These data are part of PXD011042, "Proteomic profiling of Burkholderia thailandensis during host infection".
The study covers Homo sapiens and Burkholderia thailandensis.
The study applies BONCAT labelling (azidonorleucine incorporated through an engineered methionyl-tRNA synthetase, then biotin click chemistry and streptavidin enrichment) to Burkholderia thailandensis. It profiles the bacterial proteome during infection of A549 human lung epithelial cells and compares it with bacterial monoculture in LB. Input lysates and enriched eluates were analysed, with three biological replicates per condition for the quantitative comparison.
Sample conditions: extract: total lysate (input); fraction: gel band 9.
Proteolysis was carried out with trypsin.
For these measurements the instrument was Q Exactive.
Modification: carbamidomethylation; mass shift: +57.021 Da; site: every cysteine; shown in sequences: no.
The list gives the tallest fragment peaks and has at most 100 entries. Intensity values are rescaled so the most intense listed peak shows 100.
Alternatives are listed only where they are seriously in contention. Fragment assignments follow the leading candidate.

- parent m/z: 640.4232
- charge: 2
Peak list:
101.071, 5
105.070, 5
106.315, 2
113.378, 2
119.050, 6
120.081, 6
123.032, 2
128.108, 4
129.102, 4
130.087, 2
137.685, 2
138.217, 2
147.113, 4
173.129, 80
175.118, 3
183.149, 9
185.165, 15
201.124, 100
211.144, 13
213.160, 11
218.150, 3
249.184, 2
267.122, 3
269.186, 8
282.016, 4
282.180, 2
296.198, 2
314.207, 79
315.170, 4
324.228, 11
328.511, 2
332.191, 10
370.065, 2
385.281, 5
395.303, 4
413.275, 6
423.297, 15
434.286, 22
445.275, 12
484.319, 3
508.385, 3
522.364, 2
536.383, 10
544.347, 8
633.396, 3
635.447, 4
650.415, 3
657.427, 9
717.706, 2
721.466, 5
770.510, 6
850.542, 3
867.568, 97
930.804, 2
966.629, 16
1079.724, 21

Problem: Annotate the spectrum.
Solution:
* 147.113 = y1
* 218.150 = y2
* 332.191 = y3
* 445.275 = y4
* 544.347 = y5
* 657.427 = y6
* 770.510 = y7
* 867.568 = y8
* 434.286 = y8++
* 966.629 = y9
* 1079.724 = y10
* 201.124 = b2
* 314.207 = b3
* 413.275 = b4
* 129.102 = y1-H2O
* 130.087 = y1-NH3
* 315.170 = y3-NH3
* 850.542 = y8-NH3
* 296.198 = b3-H2O
* 173.129 = a2
* 385.281 = a4
* 183.149 = int PL-CO
* 185.165 = int VI-CO
* 211.144 = int PL
* 213.160 = int VI
* 324.228 = int PLL
* 423.297 = int IVPL
* 536.383 = int PLLVL

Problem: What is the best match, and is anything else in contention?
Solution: TVIVPLLVLNAK, probability 0.99

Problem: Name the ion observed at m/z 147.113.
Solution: The ion y1 accounts for m/z 147.113: the last residue (K), charge 1+.